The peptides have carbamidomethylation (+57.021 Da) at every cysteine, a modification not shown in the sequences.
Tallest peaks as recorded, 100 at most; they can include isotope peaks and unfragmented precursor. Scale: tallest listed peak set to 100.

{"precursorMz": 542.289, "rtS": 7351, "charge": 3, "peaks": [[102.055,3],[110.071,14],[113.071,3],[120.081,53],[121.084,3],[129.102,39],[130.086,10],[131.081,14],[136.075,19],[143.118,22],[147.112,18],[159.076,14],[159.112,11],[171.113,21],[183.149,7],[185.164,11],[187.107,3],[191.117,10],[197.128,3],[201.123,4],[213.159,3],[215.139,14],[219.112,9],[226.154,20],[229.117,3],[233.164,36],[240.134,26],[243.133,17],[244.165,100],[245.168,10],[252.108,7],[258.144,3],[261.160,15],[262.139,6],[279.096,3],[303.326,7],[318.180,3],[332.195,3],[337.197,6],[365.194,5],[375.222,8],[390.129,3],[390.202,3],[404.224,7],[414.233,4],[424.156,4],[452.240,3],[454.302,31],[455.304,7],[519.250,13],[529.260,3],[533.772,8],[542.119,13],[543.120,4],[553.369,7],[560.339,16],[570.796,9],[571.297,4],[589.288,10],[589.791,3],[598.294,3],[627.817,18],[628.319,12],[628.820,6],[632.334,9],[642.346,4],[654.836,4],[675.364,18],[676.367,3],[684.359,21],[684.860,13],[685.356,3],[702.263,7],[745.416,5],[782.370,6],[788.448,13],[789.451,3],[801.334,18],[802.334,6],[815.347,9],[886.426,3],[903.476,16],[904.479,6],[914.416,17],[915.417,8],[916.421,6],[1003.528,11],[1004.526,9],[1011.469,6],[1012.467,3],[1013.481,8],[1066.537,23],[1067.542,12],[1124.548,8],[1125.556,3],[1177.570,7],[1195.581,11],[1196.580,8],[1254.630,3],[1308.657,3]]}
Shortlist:
* ASVIGGHGDFMVPLPK 0.99
Formula: C74H117N19O20S
Calculated mass: 1623.8443 Da
Explained intensity: 45%
Bond coverage: 9 of 15
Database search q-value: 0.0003
Protein: Malate dehydrogenase (mdh, B9L5I9)
Residues: 170-185
Residues the ladder does not order: A1-S2, G8-M11, P13-L14
Annotated peaks: 110.07 imm H, 120.08 imm F, 121.08 imm F iso1, 129.10 y1-H2O, 130.09 y1-NH3, 131.08 a2, 147.11 y1, 159.08 b2, 226.15 y2-H2O, 240.13 b3-H2O, 244.17 y2, 245.17 y2 iso1, 252.11 internal-GGH, 258.14 b3, 365.19 internal-IGGH, 454.30 y4, 455.30 y4 iso1, 553.37 y5, 570.80 y10^2+, 571.30 y10^2+ iso1, 627.82 y12^2+, 628.32 y12^2+ iso1, 628.82 y12^2+ iso2, 684.36 y13^2+, 684.86 y13^2+ iso1, 685.36 y13^2+ iso2, 1003.53 y9, 1004.53 y9 iso1, 1254.63 y12

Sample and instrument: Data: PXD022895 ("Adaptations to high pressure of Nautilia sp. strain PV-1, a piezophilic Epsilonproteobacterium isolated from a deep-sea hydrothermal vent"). The sample was obtained from Nautilia sp. PV-1. Sample details: strain: PV-1; material: cells; genome: NZ_CP026530. Protease for the digest: trypsin. The mass spectrometer used for acquisition was Q Exactive HF.